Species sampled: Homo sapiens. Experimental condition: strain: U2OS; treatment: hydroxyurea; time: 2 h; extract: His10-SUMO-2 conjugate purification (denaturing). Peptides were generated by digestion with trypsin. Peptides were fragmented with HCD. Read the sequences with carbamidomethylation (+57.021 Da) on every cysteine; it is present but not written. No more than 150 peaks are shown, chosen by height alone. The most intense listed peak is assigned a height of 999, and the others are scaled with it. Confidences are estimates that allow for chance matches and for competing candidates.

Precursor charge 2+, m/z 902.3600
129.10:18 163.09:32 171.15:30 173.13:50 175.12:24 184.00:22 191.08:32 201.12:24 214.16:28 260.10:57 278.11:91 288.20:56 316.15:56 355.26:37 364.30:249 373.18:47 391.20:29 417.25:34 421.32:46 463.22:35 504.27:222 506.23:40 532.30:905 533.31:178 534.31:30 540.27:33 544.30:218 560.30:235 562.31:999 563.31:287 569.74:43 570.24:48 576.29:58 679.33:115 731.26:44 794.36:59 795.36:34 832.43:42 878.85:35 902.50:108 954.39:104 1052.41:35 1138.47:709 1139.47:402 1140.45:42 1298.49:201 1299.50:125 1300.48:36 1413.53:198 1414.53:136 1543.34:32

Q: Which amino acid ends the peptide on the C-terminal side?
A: Residue: arginine (R).

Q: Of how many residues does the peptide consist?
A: Peptide length = 14 residues.

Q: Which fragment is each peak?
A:
163.09  a1
175.12  y1
191.08  b1
260.10  b2-H2O
278.11  b2
288.20  y2
316.15  internal SLD
373.18  b3-H2O
391.20  b3
417.25  y3
506.23  b4
569.74  y9++
570.24  y9++ isotope
679.33  y5
794.36  y6
795.36  y6 isotope
954.39  y7
1138.47  y9
1139.47  y9 isotope
1298.49  y10
1299.50  y10 isotope
1413.53  y11
1414.53  y11 isotope

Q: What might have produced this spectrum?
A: [Carbamyl]-FSLDCPSCDMMELR [near certain, 99%]

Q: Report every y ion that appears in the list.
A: y1, y2, y3, y5, y6, y7, y9, y10 and y11.